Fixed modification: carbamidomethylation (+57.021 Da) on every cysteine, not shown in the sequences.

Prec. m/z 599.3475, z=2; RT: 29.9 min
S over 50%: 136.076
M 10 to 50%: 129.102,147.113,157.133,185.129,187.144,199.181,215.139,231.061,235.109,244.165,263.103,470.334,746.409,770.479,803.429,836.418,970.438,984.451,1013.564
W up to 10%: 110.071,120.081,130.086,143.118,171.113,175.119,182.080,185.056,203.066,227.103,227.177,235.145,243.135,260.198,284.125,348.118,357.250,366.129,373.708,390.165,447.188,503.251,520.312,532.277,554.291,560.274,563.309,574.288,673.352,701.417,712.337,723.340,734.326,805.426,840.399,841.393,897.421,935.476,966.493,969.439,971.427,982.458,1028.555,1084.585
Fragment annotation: 147.113 = y1 +K, 260.198 = y2 +L, 470.334 = y4 +PI, 770.479 = y7 +SNV, 1013.564 = y9 +DQ, 185.129 = b2 +LA, 129.102 = y1-H2O, 130.086 = y1-NH3, 157.133 = a2
Potential peptides:
1. LADQSNVPILK (99%)
Modifications: none
Monoisotopic mass: 1196.6765 Da
Precursor error: +3.3 ppm
Cleavages seen: 5 of 10
Precursor neutral mass: 1196.680 Da
Specificity: one end was not made by the enzyme
Stretches of unproven order: L1-A2, D3-Q4, S5-V7, P8-I9

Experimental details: The biological source of the sample is Scophthalmus maximus. The sample: material: liver lipid droplets; time: 48 hours post-injection; treatment: PBS injection (control). Enzyme used for proteolysis: trypsin. Measured on Q Exactive HF (HCD).